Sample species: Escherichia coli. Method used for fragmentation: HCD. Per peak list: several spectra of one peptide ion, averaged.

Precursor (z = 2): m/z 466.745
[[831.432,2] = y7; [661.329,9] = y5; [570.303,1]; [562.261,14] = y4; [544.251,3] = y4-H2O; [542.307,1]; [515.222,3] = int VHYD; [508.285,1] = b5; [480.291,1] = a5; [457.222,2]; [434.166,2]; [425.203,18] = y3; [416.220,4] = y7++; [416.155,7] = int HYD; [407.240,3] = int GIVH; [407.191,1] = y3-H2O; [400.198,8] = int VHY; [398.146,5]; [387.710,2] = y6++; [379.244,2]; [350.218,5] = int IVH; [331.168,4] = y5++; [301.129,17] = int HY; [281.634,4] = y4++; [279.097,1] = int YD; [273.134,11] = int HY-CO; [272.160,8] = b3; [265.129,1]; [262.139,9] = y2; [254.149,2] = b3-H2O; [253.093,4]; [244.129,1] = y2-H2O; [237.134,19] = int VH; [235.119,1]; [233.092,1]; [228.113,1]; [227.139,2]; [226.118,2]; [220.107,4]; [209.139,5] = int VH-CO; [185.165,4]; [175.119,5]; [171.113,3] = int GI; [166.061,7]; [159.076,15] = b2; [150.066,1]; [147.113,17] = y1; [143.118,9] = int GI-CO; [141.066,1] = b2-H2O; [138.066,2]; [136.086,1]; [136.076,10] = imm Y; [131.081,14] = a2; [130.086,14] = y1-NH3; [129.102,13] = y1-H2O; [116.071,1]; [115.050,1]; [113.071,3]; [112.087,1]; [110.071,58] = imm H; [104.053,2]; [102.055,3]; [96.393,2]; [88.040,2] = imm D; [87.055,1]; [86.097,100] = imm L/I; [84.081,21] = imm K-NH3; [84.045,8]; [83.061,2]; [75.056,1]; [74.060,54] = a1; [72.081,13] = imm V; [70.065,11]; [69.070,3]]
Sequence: TGIVHYDK (near certain, 99%)
Monoisotopic mass: 931.4763 Da
Cleavages seen: 7 of 7
Protein: Hydrogenase-2 operon protein HybA (hybA, P0AAJ8)
Organism: Escherichia coli